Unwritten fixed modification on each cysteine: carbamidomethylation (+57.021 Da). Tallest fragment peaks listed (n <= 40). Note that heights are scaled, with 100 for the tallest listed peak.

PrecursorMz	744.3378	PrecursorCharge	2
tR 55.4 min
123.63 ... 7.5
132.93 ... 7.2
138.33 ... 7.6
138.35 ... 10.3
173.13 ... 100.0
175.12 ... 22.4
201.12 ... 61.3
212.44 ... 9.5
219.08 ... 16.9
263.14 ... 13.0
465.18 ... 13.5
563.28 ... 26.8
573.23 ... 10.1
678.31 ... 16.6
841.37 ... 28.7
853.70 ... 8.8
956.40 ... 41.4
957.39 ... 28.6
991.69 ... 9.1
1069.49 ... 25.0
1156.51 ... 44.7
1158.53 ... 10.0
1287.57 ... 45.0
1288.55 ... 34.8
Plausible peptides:
1) TVMSLDYDSVSDR (99%)
Molecular formula: C61H98N16O25S
Theoretical neutral mass: 1486.6610 Da
Precursor mass error: +0.0 ppm
Explained intensity: 72%
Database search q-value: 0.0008
From protein: Low-density lipoprotein receptor-related protein 2 (LRP2, P98164)
Species: Homo sapiens
Precursor neutral mass: 1486.661 Da
Explained peaks:
123.63 ... 7.5 ?
132.93 ... 7.2 ?
138.33 ... 7.6 ?
138.35 ... 10.3 ?
173.13 ... 100.0 a2
175.12 ... 22.4 y1
201.12 ... 61.3 b2
212.44 ... 9.5 ?
219.08 ... 16.9 int(MS)
263.14 ... 13.0 ?
465.18 ... 13.5 ?
563.28 ... 26.8 y5
573.23 ... 10.1 ?
678.31 ... 16.6 y6
841.37 ... 28.7 y7
853.70 ... 8.8 ?
956.40 ... 41.4 y8
957.39 ... 28.6 ?
991.69 ... 9.1 ?
1069.49 ... 25.0 y9
1156.51 ... 44.7 y10
1158.53 ... 10.0 ?
1287.57 ... 45.0 y11
1288.55 ... 34.8 ?

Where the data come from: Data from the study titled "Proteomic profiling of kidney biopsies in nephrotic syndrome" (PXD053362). This one is from Homo sapiens. Protease used: trypsin. The spectra come from Orbitrap Exploris 480, and fragmentation was by HCD.